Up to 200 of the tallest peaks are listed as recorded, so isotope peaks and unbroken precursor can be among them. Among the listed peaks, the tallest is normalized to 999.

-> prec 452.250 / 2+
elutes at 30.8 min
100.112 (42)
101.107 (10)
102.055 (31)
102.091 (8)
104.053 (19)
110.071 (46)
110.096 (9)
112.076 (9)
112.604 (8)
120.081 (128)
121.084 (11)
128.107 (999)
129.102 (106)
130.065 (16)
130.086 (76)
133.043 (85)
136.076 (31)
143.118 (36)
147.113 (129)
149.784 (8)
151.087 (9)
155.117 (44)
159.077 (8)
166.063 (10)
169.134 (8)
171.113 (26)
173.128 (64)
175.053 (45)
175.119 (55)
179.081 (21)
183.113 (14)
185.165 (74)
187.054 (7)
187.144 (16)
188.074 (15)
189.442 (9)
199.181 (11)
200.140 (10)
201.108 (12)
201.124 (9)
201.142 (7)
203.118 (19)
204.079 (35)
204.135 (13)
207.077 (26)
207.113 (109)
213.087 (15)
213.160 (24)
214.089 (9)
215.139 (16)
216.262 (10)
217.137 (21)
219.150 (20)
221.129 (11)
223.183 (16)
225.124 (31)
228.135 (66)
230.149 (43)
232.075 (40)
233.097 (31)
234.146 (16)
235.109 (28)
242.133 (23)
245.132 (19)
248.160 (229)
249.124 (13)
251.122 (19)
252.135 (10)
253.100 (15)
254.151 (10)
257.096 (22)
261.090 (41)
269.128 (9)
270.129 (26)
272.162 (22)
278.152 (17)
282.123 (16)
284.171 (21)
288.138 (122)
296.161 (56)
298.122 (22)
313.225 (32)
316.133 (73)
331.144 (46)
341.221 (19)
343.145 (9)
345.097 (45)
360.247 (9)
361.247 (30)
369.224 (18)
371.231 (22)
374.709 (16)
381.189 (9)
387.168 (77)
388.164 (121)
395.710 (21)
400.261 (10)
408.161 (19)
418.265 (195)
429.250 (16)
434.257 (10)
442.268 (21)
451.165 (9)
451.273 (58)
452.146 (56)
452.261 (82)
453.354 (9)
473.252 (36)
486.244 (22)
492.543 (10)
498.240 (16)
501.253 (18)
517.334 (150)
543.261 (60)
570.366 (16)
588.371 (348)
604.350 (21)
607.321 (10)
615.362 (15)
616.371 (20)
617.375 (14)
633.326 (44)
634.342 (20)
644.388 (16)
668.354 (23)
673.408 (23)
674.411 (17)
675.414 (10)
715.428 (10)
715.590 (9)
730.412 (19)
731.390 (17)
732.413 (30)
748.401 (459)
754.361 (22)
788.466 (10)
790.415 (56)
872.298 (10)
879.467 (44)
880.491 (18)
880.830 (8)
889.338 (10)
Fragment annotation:
- Imm-K, 101.107
- a1, 128.107
- y1-H2O, 129.102
- y1-NH3, 130.086
- Imm-C(cam), 133.043
- internal AV-CO, 143.118
- y1, 147.113
- internal AV, 171.113
- internal IT-CO, 187.144
- y4-NH3++, 201.124
- internal C[Carbamidomethyl]A-CO, 204.079
- internal IT, 215.139
- internal AVG, 228.135
- y2-H2O, 230.149
- internal C[Carbamidomethyl]A, 232.075
- y2, 248.160
- internal GIT-H2O, 254.151
- internal GIT, 272.162
- a2, 288.138
- b2-H2O, 298.122
- b2, 316.133
- internal C[Carbamidomethyl]AV, 331.144
- internal AVGI, 341.221
- y3, 361.247
- internal VGIT, 371.231
- y7++, 374.709
- b3, 387.168
- internal C[Carbamidomethyl]AVG, 388.164
- y4, 418.265
- y5, 517.334
- b5, 543.261
- y6-H2O, 570.366
- y6, 588.371
- y7, 748.401
Best candidate: [Acetyl]-IC[Carbamidomethyl]AVGITK
Conf.: 0.99
Modified residues: acetylation on the N-terminus and carbamidomethylation on C2
Elemental formula: C39H70N10O12S
Calculated mass: 902.4895 Da
Cleavages seen: 7 of 7
Protein's organism: Homo sapiens
Residues whose order the peaks leave open: none

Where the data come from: The sample derives from Homo sapiens. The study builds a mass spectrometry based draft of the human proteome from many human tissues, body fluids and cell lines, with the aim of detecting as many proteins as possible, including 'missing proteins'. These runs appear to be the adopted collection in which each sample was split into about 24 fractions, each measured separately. Protease for the digest: trypsin. Fragmentation method: HCD.